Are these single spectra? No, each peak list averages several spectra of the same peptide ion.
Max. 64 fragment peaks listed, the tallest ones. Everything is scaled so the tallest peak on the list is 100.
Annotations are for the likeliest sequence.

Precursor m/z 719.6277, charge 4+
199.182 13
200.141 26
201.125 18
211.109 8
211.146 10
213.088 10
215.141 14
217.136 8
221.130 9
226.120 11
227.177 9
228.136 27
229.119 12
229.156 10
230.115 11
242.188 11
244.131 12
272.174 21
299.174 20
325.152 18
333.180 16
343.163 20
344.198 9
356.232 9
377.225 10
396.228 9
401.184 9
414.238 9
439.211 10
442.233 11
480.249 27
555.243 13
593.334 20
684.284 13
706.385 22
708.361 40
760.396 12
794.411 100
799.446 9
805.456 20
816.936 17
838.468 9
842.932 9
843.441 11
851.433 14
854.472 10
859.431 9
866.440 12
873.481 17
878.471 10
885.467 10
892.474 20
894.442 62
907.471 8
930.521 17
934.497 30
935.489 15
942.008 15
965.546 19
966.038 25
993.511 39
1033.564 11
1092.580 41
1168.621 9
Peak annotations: 333.180 -> y(3); 480.249 -> y(4); 593.334 -> y(5); 708.361 -> y(6); 894.442 -> y(7); 993.511 -> y(8); 1092.580 -> y(9); 242.188 -> b(2); 356.232 -> b(3); 854.472 -> b(8); 1168.621 -> b(10); 794.411 -> b(14)^2+; 842.932 -> b(15)^2+; 892.474 -> b(16)^2+; 942.008 -> b(17)^2+; 439.211 -> y(7)-NH3^2+; 200.141 -> int. NI-CO; 201.125 -> int. DI-CO; 226.120 -> int. QP; 228.136 -> int. NI; 229.119 -> int. DI; 401.184 -> int. VWD; 843.441 -> b(15)^2+ isotope
Best candidate: LKNIGVNDWQPHANPVVVWDIFGEK - near certain
Mods: none | Calculated mass: 2874.4817 Da | Protein match: Uncharacterized protein YjgR (yjgR, P39342) | Residues: 80-104 | Organism: Escherichia coli

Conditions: The origin of the sample is Escherichia coli. Method used for fragmentation: HCD.